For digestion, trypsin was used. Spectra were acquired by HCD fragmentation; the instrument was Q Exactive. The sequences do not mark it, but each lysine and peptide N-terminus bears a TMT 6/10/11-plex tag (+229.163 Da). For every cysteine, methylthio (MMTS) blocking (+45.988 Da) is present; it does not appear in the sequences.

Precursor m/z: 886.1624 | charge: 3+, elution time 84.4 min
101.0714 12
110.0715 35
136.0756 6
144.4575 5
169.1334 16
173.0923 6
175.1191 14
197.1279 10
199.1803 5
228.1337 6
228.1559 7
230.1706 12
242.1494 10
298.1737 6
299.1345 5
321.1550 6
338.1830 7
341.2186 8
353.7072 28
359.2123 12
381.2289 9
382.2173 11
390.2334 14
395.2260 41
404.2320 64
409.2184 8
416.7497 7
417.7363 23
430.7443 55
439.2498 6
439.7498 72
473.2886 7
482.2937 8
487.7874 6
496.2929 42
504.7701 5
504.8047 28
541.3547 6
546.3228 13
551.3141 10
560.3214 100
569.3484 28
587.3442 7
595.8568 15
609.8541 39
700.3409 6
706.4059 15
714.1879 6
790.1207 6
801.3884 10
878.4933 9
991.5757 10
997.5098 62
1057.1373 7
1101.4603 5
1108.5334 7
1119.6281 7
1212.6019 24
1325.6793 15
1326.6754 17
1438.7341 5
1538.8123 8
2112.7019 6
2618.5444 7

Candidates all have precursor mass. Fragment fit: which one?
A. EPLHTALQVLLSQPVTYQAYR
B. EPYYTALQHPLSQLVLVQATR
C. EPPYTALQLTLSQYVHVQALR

Pick A, EPLHTALQVLLSQPVTYQAYR.

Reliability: 0.99
Interpreted peaks: 101.0714 immonium Q; 110.0715 immonium H; 136.0756 immonium Y; 169.1334 internal PV-CO; 173.0923 internal TA; 175.1191 y1; 197.1279 internal PV; 228.1337 internal QV; 230.1706 intact tag; 242.1494 internal LQ; 298.1737 internal PVT; 321.1550 y2-NH3; 338.1830 y2; 341.2186 internal LQV; 353.7072 b4 2+; 359.2123 b1; 395.2260 b5-H2O 2+; 404.2320 b5 2+; 409.2184 y3; 430.7443 b6-H2O 2+; 439.7498 b6 2+; 496.2929 b7 2+; 541.3547 a3; 551.3141 b8-H2O 2+; 560.3214 b8 2+; 569.3484 b3; 609.8541 b9 2+; 700.3409 y5; 706.4059 b4; 801.3884 y6; 878.4933 b6; 991.5757 b7; 997.5098 y8; 1108.5334 y9-NH3; 1119.6281 b8; 1212.6019 y10; 1325.6793 y11; 1326.6754 y11 isotope